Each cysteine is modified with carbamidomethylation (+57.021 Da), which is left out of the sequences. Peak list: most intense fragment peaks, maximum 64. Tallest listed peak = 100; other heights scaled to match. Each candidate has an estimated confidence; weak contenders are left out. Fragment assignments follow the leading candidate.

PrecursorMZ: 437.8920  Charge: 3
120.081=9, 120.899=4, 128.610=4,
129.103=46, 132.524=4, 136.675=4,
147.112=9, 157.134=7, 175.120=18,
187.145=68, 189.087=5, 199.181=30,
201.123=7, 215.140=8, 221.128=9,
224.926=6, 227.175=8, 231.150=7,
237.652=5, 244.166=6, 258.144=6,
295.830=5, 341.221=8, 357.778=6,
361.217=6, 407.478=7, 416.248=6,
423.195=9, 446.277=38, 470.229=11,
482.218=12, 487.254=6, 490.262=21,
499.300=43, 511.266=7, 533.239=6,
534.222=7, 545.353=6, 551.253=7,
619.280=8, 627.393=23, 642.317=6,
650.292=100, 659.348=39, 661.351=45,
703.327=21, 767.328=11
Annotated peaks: y1 +K at 147.112, y3 +M(ox)E at 423.195, y4 +Q at 551.253, y6 +SE at 767.328, b4 at 446.277, b5 +V at 545.353, y1-H2O at 129.103, y2-H2O at 258.144, y4-CH4SO at 487.254, y4-H2O at 533.239, y4-NH3 at 534.222, y6-CH4SO at 703.327, immonium F at 120.081
Peptide: KVAFVSEQM(ox)EK, high, 90%
Formula: C57H94N14O19S | Bonds covered: 5 of 10 | Source protein: Prefoldin subunit 5-like (LOC113507712, A0A7E5X235) | Observed mass: 1310.654 Da | Stretches of unproven order: K1-F4, S6-E7, M9-E10

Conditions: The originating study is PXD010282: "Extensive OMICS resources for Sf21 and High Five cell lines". The study covers Spodoptera frugiperda and Trichoplusia ni. Sample details: strain: High Five; material: cells; extract: tryptic peptides, high pH reversed-phase prefractionated; method: MaxQuant Andromeda peak list, HCD FTMS. Enzyme: trypsin. The software merged each recognised isotope cluster into one peak at charge 1.